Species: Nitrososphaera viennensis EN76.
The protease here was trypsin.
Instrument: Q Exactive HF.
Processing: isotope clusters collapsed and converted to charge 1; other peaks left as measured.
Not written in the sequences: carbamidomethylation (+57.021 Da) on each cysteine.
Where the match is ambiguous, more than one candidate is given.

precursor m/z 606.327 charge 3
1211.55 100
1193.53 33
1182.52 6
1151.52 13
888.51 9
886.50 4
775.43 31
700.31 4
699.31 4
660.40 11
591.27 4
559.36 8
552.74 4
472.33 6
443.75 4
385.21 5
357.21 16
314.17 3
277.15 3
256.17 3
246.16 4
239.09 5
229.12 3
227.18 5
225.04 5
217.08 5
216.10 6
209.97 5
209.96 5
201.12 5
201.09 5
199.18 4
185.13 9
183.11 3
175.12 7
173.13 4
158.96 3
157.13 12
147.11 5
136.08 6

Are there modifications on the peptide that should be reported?
No, none to report.

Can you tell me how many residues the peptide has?
The peptide is 17 residues long.

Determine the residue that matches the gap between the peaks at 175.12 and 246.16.
The gap amounts to 71.04; the matching residue is alanine (A) at residue mass 71.04.

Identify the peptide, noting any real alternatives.
ALAEISESQIDTSLLAR (prob. 99%)

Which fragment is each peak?
157.13: a2, 175.12: y1, 185.13: b2, 246.16: y2, 256.17: b3, 314.17: internal-LAE, 357.21: a4, 385.21: b4, 472.33: y4, 559.36: y5, 660.40: y6, 775.43: y7, 888.51: y8

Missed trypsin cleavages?
None were missed.

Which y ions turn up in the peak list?
y1, y2, y4, y5, y6, y7 and y8.

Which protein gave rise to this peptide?
Putative Uncharacterized membrane-associated protein (NVIE_015120, A0A060HRC9), residues 417 to 433.

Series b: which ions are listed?
b2, b3 and b4.